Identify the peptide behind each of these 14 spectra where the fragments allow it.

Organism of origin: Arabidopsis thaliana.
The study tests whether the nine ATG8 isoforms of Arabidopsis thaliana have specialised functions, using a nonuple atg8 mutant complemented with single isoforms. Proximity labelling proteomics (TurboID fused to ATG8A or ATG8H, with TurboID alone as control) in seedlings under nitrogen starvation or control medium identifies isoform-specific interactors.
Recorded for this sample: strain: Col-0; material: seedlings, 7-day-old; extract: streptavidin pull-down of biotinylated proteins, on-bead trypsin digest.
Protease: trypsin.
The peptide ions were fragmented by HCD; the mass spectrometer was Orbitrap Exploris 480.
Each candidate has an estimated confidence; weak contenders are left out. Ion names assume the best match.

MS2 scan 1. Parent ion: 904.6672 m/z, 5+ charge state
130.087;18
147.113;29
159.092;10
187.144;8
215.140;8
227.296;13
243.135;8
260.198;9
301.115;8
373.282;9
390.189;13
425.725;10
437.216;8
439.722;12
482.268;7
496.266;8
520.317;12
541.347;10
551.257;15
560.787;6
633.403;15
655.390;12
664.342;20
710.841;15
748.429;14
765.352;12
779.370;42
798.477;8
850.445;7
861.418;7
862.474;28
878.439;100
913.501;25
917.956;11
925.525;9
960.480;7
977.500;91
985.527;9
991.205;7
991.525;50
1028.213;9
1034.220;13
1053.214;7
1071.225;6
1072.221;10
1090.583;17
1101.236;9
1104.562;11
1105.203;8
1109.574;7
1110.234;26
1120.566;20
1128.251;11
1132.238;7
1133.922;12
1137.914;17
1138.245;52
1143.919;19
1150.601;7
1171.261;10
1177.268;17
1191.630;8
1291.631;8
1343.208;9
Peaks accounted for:
  130.09 y1-NH3
  147.11 y1
  187.14 y3++
  215.14 internal IT
  243.14 internal LE
  260.20 y2
  301.12 internal EGN
  373.28 y3
  390.19 b7++
  437.22 b4
  439.72 b8++
  496.27 b9++
  520.32 y4
  551.26 b5
  560.79 b10++
  633.40 y5
  664.34 b6
  710.84 b13++
  748.43 y6
  779.37 b7
  798.48 y7-CH4SO
  850.45 a8
  861.42 b8-NH3
  862.47 y7
  878.44 b8
  913.50 y8-CH4SO
  917.96 y16++
  960.48 y8-NH3
  977.50 y8
  991.21 y26+++
  991.53 b9
  1053.21 b28+++
  1072.22 b29+++
  1090.58 y9
  1110.23 b30+++
  1120.57 b10
  1133.92 y30+++
  1143.92 b31+++
  1191.63 y10
  1291.63 b12
  1343.21 b24++
Sequence: LGEHNIDVLEGNEQFINAAK(+28.03)IITHPNFNGNTLDNDIM(+15.99)LIK
Match confidence: more likely than not
Alternatives: none close

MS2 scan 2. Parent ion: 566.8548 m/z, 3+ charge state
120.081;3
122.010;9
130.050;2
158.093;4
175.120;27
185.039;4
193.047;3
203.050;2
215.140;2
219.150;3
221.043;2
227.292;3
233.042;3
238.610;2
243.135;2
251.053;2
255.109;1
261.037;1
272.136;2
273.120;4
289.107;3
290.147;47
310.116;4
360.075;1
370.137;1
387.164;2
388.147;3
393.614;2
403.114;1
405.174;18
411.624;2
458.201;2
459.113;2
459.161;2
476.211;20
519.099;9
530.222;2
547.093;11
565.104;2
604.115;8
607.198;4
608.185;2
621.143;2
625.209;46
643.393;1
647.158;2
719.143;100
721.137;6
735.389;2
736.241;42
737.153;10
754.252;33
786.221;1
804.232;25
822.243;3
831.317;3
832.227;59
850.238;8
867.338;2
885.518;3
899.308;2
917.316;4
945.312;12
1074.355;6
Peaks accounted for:
  158.09 y1-NH3
  175.12 y1
  193.05 internal C(+45.99)A-CO
  221.04 internal C(+45.99)A
  238.61 y4++
  251.05 a2
  261.04 b2-H2O
  272.14 y2-H2O
  273.12 y2-NH3
  290.15 y2
  310.12 internal HGD
  360.08 b6-H2O++
  387.16 y3-H2O
  388.15 y3-NH3
  405.17 y3
  458.20 y4-H2O
  459.11 internal C(+45.99)HGD
  476.21 y4
  530.22 y9-H2O++
  547.09 b4-H2O
  565.10 b4
  604.12 b5-H2O
  607.20 y5-H2O
  608.19 y5-NH3
  625.21 y5
  719.14 b6-H2O
  736.24 y6
  737.15 b6
  822.24 a7
  831.32 y7-H2O
  832.23 b7-H2O
  850.24 b7
  945.31 b8-H2O
  1074.36 b9
Sequence: EC(+45.99)C(+45.99)HGDLLE(-18.01)C(+45.99)ADDR
Match confidence: more likely than not
Alternatives: EC(+45.99)C(+45.99)HGD(-18.01)LLEC(+45.99)ADDR (less likely)

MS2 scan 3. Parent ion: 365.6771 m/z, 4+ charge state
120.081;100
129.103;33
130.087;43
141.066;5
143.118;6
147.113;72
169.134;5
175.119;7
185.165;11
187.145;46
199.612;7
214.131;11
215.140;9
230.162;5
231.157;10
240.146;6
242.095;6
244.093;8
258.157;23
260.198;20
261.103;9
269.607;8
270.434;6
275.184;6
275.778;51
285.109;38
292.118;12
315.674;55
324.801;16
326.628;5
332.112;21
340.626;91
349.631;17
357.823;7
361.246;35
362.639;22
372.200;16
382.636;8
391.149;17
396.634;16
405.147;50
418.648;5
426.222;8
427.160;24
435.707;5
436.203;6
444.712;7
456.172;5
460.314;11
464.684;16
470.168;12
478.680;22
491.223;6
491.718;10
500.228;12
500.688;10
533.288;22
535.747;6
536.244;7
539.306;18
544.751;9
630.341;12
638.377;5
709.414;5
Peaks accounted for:
  120.08 F immonium
  129.10 y1-H2O
  130.09 y1-NH3
  147.11 y1
  230.16 a2
  240.15 b2-H2O
  258.16 b2
  260.20 y2
  361.25 y3
  362.64 b6++
  372.20 b3
  418.65 b7-NH3++
  427.16 b7++
  460.31 y4
  500.23 y8-H2O++
  535.75 y9-H2O++
  536.24 y9-H2O++ 13C
  544.75 y9++
Sequence: RTNAENEFVTIK plus a calcium ion in place of two protons (+37.947 Da), site not determined
Match confidence: highly likely
Alternatives: none close
Source protein: Keratin, type II cytoskeletal 1 (KRT1, P04264) | Species: Homo sapiens

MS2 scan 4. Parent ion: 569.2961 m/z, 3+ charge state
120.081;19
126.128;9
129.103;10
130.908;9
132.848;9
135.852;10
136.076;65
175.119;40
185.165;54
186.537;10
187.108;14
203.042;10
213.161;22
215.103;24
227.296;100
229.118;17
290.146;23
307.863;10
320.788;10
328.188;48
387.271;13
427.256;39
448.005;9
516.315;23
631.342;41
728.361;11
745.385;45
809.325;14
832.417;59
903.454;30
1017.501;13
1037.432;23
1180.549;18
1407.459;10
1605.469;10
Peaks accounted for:
  136.08 Y immonium
  175.12 y1
  185.17 a2
  187.11 internal DV-CO
  213.16 b2
  215.10 internal DV
  229.12 internal LD
  328.19 b3
  387.27 y3
  427.26 b4
  516.32 y4
  631.34 y5
  728.36 y6-NH3
  745.39 y6
  832.42 y7
  903.45 y8
  1017.50 y9
Sequence: VLDVVYNASNN(+0.98)ELVR
Match confidence: almost certain
Alternatives: none close
Backbone bonds with an ion: 11 of 14 | Source protein: Small ribosomal subunit protein eS8z (RPS8A, Q93VG5) | Species: Arabidopsis thaliana

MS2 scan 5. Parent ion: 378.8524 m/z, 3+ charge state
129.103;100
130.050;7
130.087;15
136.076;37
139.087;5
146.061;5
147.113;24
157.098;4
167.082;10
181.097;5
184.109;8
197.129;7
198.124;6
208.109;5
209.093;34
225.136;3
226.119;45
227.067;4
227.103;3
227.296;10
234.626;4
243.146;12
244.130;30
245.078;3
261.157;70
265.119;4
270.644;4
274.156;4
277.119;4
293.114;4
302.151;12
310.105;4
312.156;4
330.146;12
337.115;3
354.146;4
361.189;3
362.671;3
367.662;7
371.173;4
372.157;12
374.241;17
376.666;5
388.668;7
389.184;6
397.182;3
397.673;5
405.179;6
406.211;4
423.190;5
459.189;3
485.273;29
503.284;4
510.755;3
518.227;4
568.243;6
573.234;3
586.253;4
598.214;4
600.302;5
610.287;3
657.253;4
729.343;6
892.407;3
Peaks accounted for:
  129.10 y1-H2O
  130.09 y1-NH3
  136.08 Y immonium
  147.11 y1
  225.14 b2-H2O
  226.12 b2-NH3
  227.07 internal ED(-18.01)
  243.15 b2
  244.13 y2-NH3
  261.16 y2
  265.12 internal YE-CO
  293.11 internal YE
  372.16 b6-H2O++
  374.24 y3
  389.18 b3-NH3
  406.21 b3
  485.27 y4-H2O
  503.28 y4
  510.76 y8++
  518.23 b4-NH3
  600.30 y5
  729.34 y6
  892.41 y7
Sequence: NKYED(-18.01)EINK
Match confidence: more likely than not
Alternatives: NKYEDE(-18.01)INK (less likely)

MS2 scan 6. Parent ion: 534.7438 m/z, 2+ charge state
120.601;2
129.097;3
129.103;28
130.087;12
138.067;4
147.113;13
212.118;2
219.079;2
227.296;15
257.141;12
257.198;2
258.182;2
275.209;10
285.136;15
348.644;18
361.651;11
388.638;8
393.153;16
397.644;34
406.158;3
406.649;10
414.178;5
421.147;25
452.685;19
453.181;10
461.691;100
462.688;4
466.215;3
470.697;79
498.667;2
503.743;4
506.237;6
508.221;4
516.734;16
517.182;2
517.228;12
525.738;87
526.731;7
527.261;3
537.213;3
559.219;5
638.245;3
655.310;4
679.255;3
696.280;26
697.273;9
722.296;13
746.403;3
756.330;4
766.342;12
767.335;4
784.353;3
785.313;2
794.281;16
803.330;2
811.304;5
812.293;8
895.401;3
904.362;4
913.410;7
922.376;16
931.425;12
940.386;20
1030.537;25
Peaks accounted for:
  129.10 y1-H2O
  130.09 y1-NH3
  147.11 y1
  257.14 a2
  257.20 y2-H2O
  258.18 y2-NH3
  275.21 y2
  285.14 b2
  388.64 b7-H2O++
  397.64 b7++
  414.18 b3
  452.69 b8-H2O++
  453.18 b8-NH3++
  461.69 b8++
  466.22 y8++
  525.74 precursor-H2O++
  527.26 b4
  655.31 y6
  766.34 y7-H2O
  784.35 y7
  794.28 b7
  904.36 b8-H2O
  913.41 y8-H2O
  922.38 b8
  931.43 y8
Sequence: HFEIGGDKK, carrying a calcium ion in place of two protons (+37.947 Da) at an undetermined site
Match confidence: highly likely
Alternatives: none close
Source protein: Large ribosomal subunit protein eL42z/eL42y (RPL36AA, O23290) | Species: Arabidopsis thaliana

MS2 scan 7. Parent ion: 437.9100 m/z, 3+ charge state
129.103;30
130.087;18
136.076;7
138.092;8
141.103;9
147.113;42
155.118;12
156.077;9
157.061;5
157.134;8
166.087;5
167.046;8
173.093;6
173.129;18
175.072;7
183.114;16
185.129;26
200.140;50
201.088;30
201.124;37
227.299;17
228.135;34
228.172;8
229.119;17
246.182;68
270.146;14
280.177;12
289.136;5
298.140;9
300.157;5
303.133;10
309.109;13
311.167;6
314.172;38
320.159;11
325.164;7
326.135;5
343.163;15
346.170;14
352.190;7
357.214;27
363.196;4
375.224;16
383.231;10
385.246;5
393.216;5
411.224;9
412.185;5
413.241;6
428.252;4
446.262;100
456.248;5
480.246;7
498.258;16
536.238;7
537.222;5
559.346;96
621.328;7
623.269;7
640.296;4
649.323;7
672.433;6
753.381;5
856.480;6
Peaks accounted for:
  129.10 y1-H2O
  130.09 y1-NH3
  147.11 y1
  157.13 internal IA-CO
  173.09 internal AE-CO
  173.13 internal SI-CO
  183.11 internal SI-H2O
  185.13 internal IA
  200.14 a2
  201.09 internal AE
  201.12 internal SI
  228.14 b2
  228.17 y2-H2O
  229.12 internal LD
  246.18 y2
  280.18 y5++
  298.14 internal LD(-18.01)S
  300.16 internal AEV
  314.17 internal IAE
  326.14 b3-NH3
  343.16 b3
  357.21 y3-H2O
  375.22 y3
  385.25 internal SIIA
  411.22 internal LD(-18.01)SI
  413.24 internal IAEV
  428.25 y4-H2O
  446.26 y4
  456.25 b4
  536.24 b5-NH3
  559.35 y5
  623.27 b6-NH3
  640.30 b6
  672.43 y6
  753.38 b7
  856.48 y8
Sequence: NLDLD(-18.01)SIIAEVK
Match confidence: more likely than not
Alternatives: NLDLDS(-18.01)IIAEVK (less likely)

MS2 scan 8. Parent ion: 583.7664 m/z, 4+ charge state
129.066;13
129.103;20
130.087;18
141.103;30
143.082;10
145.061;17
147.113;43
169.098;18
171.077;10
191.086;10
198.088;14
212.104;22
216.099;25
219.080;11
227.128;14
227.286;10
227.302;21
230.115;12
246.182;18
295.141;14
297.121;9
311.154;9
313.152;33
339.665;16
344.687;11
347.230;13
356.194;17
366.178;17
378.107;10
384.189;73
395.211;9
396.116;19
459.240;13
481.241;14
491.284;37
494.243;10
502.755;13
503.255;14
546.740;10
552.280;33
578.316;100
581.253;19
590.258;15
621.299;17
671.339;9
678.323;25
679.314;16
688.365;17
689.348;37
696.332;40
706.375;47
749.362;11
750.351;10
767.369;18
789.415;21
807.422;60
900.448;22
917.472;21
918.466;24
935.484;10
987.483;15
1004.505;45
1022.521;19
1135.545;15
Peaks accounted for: nothing assigned
Sequence: unidentified

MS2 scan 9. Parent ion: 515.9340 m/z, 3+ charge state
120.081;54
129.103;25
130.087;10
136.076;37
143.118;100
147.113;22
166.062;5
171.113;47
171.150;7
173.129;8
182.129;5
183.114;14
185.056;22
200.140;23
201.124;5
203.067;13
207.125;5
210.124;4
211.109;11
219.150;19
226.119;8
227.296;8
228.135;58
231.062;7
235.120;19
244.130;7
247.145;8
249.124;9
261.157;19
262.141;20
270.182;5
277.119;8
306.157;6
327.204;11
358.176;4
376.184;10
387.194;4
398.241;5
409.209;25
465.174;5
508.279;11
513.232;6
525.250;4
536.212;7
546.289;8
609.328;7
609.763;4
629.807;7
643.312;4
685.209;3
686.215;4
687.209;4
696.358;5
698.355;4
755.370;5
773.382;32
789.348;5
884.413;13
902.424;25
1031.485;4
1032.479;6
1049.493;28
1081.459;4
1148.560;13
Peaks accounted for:
  120.08 F immonium
  129.10 y1-H2O
  130.09 y1-NH3
  143.12 a2
  147.11 y1
  171.11 b2
  200.14 internal VQ-CO
  219.15 internal VF-CO
  228.14 internal VQ
  244.13 y2-NH3
  247.15 internal VF
  249.12 internal FE-CO
  261.16 y2
  270.18 b3
  277.12 internal FE
  327.20 internal VVQ
  358.18 y3-H2O
  376.18 y3
  387.19 y8++
  398.24 b4
  525.25 y10++
  546.29 y5
  629.81 y12-H2O++
  698.36 y7-H2O
  755.37 y8-H2O
  773.38 y8
  884.41 y9-H2O
  902.42 y9
  1031.49 y10-H2O
  1049.49 y10
  1148.56 y11
Sequence: AVVQVFEGT(-18.01)SGIDNK
Match confidence: about even
Alternatives: AVVQVFEGTS(-18.01)GIDNK (less likely)

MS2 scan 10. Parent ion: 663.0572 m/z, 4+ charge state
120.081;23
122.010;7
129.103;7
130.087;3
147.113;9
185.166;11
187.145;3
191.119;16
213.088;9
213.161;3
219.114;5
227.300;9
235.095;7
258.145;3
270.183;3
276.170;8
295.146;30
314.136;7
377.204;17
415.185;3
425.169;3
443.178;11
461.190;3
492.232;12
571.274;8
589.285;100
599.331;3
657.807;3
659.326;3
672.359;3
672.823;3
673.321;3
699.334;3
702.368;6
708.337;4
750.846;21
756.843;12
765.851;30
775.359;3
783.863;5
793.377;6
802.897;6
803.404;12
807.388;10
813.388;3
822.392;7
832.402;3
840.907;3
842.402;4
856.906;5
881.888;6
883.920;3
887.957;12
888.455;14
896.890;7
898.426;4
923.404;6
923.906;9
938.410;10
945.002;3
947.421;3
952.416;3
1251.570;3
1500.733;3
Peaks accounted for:
  120.08 F immonium
  129.10 y1-H2O
  130.09 y1-NH3
  147.11 y1
  191.12 a2
  213.09 internal PD
  219.11 b2
  258.15 y2-H2O
  295.15 y5++
  314.14 internal PDT
  377.20 y3
  443.18 internal PDTE
  461.19 internal C(+45.99)TLP
  492.23 y4
  571.27 y5-H2O
  589.29 y5
  702.37 y6
  783.86 b12-H2O++
  923.91 b14++
  952.42 y8
  1251.57 y11
Sequence: AFDEK(+162.05)LFTFHADIC(+45.99)TLPDTEK
Match confidence: less likely
Alternatives: none close

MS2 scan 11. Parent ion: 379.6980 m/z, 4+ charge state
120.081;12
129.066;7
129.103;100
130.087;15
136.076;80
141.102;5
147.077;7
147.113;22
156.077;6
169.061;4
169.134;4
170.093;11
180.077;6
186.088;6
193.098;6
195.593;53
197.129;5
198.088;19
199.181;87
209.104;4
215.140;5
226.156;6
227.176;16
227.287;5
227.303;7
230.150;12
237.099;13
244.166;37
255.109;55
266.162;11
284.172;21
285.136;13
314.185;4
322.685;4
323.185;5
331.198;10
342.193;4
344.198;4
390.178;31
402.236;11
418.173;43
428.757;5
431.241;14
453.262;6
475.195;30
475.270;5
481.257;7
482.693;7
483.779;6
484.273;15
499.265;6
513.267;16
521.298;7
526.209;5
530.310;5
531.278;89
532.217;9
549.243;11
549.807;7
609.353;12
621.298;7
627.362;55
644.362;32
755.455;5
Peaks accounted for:
  120.08 F immonium
  129.10 y1-H2O
  130.09 y1-NH3
  136.08 Y immonium
  147.11 y1
  169.13 internal PV-CO
  170.09 a2
  180.08 b2-H2O
  186.09 internal GQ
  197.13 internal PV
  198.09 b2
  226.16 internal KP
  230.15 internal TK
  237.10 b3-H2O
  255.11 b3
  266.16 y2-H2O
  284.17 y2
  285.14 internal FH
  314.19 y5++
  344.20 internal PVF
  390.18 a4
  418.17 b4
  428.76 y7++
  431.24 y3
  475.20 b5
  481.26 internal PVFH
  483.78 y8-H2O++
  484.27 y8-NH3++
  521.30 y9++
  530.31 y4
  532.22 b6
  549.81 y10++
  627.36 y5
  755.46 y6
Sequence: QS(-18.01)GYGGQTKPVFHK
Match confidence: highly likely
Alternatives: none close
Backbone bonds with an ion: 12 of 13

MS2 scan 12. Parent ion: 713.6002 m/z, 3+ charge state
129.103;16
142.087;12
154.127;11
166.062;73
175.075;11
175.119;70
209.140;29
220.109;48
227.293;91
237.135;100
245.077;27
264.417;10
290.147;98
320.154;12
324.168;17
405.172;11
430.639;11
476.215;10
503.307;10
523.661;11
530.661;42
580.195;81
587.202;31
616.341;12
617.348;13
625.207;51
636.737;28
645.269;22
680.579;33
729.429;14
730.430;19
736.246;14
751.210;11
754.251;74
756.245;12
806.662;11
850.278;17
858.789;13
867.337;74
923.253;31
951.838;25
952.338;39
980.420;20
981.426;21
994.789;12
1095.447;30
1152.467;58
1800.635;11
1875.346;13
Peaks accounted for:
  175.12 y1
  209.14 a2
  237.14 b2
  290.15 y2
  324.17 internal HK(+58.01)
  405.17 y3
  476.22 y4
  580.20 b9++
  625.21 y5
  636.74 b10++
  645.27 y11++
  680.58 y16+++
  736.25 y6-H2O
  754.25 y6
  850.28 b6
  858.79 y14++
  867.34 y7
  951.84 y15++
  952.34 y15++ 13C
  980.42 y8
  981.43 y8 13C
  1095.45 y9
  1152.47 y10
Sequence: VHK(+58.01)EC(+45.99)C(+45.99)HGDLLEC(+45.99)ADDR
Match confidence: more likely than not
Alternatives: none close

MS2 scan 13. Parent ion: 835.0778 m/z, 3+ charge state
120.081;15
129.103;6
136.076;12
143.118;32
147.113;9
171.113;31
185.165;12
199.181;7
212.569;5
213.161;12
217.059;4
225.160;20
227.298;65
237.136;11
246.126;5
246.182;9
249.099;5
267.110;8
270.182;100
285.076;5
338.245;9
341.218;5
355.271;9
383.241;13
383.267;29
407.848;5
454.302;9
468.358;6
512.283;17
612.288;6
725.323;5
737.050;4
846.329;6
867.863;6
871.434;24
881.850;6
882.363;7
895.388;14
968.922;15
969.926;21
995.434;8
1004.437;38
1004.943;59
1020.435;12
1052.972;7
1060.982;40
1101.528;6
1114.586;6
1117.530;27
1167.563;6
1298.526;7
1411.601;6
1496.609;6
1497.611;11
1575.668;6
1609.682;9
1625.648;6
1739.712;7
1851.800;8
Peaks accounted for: nothing assigned
Sequence: unidentified

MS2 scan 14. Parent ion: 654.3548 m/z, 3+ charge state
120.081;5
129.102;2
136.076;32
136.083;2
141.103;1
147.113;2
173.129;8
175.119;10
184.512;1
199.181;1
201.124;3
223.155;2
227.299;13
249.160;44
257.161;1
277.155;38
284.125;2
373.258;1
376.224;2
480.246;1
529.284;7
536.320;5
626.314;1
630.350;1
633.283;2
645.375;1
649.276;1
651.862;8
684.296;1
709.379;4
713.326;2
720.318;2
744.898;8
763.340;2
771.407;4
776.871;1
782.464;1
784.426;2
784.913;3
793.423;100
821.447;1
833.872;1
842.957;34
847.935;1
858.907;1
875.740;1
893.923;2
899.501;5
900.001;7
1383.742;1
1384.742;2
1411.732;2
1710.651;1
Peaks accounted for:
  120.08 F immonium
  136.08 Y immonium
  173.13 internal TV-CO
  175.12 y1
  201.12 internal TV
  249.16 a2
  257.16 y2-NH3
  277.16 b2
  373.26 y3
  376.22 b3
  529.28 y14+++
  536.32 y4
  709.38 y12++
  744.90 y13++
  782.46 y6
  784.91 y14-NH3++
  793.42 y14++
  842.96 y15++
  899.50 y16++
  900.00 y16++ 13C
Sequence: YLVPADLTVGQFVYVVR and a sodium ion in place of a proton (+21.982 Da), position not fixed by the fragments
Match confidence: highly likely
Alternatives: none close